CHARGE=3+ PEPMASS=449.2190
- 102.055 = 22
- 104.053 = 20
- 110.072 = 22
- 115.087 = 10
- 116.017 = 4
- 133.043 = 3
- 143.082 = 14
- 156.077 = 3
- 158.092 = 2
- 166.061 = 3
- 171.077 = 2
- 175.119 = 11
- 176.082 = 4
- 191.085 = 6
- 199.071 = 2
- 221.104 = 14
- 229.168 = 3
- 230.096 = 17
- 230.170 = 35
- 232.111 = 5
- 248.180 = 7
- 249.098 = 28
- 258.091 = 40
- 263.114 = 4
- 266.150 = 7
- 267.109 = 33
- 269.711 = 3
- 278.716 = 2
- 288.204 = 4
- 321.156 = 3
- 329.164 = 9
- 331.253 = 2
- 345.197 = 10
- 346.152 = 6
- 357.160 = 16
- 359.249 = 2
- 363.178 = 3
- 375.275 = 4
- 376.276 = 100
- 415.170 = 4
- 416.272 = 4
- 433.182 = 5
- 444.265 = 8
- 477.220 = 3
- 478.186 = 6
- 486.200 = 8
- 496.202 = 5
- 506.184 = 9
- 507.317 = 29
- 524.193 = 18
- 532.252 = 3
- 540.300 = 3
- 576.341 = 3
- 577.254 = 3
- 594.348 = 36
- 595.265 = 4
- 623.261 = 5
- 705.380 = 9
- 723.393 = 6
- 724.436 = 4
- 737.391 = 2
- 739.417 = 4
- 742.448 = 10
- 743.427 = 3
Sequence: EHPC[Carbamidomethyl]VESMK[TMT6plex]
P(correct): 99%
PTMs: carbamidomethylation on C4 and a TMT 6/10/11-plex tag on K9 | Elemental formula: C53[13C]4H93N14[15N]O18S2 | Calculated monoisotopic mass: 1344.6369 Da | Source protein: TGF-beta receptor type-2 (TGFBR2, P37173) | Measured neutral mass: 1344.635 Da | Residues the ladder does not order: E1-H2, P3-C4
Annotated peaks:
- y1, 376.28
- y2, 507.32
- y3, 594.35
- y4, 723.39
- b2, 267.11
- b4, 524.19
- b5, 623.26
- y1-17, 359.25
- y3-18, 576.34
- y4-18, 705.38
- b2-18, 249.10
- b3-18, 346.15
- b4-18, 506.18
- a1, 102.06
- a5, 595.27
- int. PC[Carbamidomethyl]-28, 230.10
- int. PC[Carbamidomethyl], 258.09
- int. PC[Carbamidomethyl]V, 357.16
- int. PC[Carbamidomethyl]VE, 486.20
- imm M, 104.05
- imm H, 110.07
- imm C(cam), 133.04
- whole tag, 230.17

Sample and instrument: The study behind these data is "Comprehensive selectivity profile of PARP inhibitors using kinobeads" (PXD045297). This one is from Homo sapiens. Recorded for this sample: material: lysate mix of HEK293, K-562, HepG2 cells and placenta; method: kinobeads pull-down, TMT labelled. Proteins were subjected to digestion with trypsin.